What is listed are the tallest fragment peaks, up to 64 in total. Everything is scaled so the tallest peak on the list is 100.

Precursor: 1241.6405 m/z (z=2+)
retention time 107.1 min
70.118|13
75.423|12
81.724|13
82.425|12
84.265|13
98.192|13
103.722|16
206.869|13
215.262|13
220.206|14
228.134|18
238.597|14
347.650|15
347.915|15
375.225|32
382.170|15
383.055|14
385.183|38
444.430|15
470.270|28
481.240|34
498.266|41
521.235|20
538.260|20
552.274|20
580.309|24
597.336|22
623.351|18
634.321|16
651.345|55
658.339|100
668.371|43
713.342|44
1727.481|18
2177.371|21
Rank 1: LNNGVVAPQIGFGTWQAAPGEVEK - very likely, 90%
PTMs: none; Chemical formula: C112H172N30O34; Precursor mass error: +0.5 ppm; Explained intensity: 54%; Protein match: Oxidoreductase (CNAG_03983, J9VH48); Protein positions: 9-32; Neutral mass: 2481.266 Da; Order taken from the database: L1-N2, N3-V5, P8-A18, P19-E21, V22-K24
Matched peaks:
m/z 228.134: b2
m/z 375.225: y3
m/z 382.170: b4-NH3
m/z 385.183: internal NNGV
m/z 470.270: a5
m/z 481.240: b5-NH3
m/z 498.266: b5
m/z 580.309: b6-NH3
m/z 597.336: b6
m/z 651.345: b7-NH3
m/z 658.339: y6
m/z 668.371: b7

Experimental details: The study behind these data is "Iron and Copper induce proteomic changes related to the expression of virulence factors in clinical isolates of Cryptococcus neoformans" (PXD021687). The origin of the sample is Cryptococcus neoformans VNI. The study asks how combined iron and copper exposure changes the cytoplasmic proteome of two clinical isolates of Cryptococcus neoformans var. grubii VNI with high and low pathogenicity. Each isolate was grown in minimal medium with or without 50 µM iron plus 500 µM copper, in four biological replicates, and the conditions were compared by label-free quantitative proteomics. The sample: strain: clinical isolate 2807 (VNI); material: cytoplasmic protein extract of yeast cells; medium: minimal medium. Cleaved with trypsin. Instrument for these spectra: Q Exactive HF.